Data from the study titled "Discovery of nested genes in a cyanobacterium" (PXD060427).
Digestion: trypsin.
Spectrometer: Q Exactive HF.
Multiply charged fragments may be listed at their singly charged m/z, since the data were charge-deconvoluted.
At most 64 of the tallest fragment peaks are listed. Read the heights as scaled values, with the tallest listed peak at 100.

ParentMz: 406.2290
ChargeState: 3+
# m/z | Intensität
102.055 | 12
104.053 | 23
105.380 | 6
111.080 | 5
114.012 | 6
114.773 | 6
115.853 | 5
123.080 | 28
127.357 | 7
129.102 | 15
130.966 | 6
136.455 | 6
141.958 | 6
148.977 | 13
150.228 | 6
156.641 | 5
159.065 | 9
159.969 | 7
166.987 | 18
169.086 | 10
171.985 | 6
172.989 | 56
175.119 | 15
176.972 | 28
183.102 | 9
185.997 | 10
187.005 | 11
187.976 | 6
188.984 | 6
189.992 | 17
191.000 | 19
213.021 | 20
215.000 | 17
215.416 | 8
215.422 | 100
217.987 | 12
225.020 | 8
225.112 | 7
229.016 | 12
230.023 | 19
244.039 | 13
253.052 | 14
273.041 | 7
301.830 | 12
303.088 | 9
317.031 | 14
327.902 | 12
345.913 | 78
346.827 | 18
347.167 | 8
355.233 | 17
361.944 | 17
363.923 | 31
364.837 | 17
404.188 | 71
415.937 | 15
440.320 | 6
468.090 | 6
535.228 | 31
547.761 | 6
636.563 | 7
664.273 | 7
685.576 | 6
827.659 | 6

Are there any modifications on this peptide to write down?
No modification to report.

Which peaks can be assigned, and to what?
102.055 Imm-E, 104.053 Imm-M, 175.119 y1, 347.167 y3, 404.188 y4, 440.320 b4, 535.228 y5, 664.273 y6

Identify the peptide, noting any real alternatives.
LKVVLEMGGDR
ID confidence: firm
Alternative assignments: -

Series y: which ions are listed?
y1, y3, y4, y5 and y6.

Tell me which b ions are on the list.
b4.

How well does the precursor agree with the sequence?
Calculation gives m/z 406.2288, hence an error of +0.5 ppm.